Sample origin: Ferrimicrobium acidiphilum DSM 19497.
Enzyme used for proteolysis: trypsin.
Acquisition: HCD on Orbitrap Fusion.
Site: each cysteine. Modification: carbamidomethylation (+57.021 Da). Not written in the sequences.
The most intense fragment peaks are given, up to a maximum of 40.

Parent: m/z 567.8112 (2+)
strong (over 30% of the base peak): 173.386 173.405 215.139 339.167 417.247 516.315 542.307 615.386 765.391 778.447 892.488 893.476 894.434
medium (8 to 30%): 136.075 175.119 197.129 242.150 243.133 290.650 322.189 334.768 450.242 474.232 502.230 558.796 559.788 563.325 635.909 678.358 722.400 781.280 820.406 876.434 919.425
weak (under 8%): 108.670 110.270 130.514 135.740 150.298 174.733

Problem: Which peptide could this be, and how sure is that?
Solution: ELNYVVIER
Reliability: 99%

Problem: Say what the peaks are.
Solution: 136.075 -> Y immonium, 175.119 -> y1, 215.139 -> a2, 243.133 -> b2, 339.167 -> b3-H2O, 417.247 -> y3, 502.230 -> b4-H2O, 516.315 -> y4, 615.386 -> y5, 778.447 -> y6, 892.488 -> y7

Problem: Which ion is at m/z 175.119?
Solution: What appears at m/z 175.119 is y1, namely the last residue (R), charge 1+.

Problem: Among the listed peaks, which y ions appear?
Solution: y1, y3, y4, y5, y6 and y7.